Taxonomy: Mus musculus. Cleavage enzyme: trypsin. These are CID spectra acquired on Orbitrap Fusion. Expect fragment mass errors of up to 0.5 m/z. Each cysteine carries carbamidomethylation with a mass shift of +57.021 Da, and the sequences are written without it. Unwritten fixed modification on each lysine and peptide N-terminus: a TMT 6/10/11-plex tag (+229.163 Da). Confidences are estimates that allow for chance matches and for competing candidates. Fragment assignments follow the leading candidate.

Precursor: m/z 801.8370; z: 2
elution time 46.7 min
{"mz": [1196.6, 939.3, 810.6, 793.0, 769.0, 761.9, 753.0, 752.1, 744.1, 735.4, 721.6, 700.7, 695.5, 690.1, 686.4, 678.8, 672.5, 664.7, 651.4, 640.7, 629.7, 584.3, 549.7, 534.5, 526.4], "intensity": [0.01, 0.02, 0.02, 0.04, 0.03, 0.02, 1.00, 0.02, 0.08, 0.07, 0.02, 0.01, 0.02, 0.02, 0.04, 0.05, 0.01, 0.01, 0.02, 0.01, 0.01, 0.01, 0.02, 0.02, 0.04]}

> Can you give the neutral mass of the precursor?
1601.659 Da [(m/z − 1.00728) × 2].

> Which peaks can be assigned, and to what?
b7^2	534.5
b8 +E	1196.6
b10^2 +CL	735.4
b3-H3PO4	526.4
b10-H3PO4^2	686.4
parent-H3PO4^2	753.0
parent-H2O^2	793.0

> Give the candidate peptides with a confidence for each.
RAS[+79.9663]GEEQECLD
Confidence: 0.99

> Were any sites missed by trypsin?
1; cleavage was missed after R1.